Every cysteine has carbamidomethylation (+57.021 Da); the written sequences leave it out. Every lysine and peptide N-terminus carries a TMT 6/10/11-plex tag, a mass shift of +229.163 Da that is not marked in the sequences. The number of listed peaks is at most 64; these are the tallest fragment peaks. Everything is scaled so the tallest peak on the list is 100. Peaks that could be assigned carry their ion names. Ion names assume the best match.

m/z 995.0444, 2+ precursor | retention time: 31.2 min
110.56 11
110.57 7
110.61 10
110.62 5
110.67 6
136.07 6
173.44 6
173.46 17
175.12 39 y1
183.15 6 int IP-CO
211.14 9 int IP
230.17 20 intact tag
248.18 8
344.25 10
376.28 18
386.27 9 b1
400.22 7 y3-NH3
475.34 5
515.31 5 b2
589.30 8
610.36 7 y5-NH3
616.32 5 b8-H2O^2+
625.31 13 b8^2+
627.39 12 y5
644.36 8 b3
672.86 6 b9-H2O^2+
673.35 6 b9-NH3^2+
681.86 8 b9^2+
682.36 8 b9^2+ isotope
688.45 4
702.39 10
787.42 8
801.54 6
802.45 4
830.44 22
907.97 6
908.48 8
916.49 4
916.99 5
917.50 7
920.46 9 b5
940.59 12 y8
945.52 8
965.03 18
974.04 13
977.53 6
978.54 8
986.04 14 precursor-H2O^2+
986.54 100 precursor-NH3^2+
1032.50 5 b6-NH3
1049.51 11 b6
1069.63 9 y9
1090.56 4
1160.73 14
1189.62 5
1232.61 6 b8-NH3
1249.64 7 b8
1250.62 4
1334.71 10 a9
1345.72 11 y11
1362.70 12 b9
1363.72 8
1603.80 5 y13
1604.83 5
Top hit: REEFEEISIPILER
Est. probability: 99%
Molecular formula: C86[13C]4H146N21[15N]O28; Calculated monoisotopic mass: 1988.0781 Da; Precursor error: -2.0 ppm; Backbone bonds with an ion: 8 of 13; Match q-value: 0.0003

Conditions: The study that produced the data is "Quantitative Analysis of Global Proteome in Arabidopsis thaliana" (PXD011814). This one is from Arabidopsis thaliana. Digestion enzyme: trypsin. Instrument and fragmentation method: Q Exactive, HCD.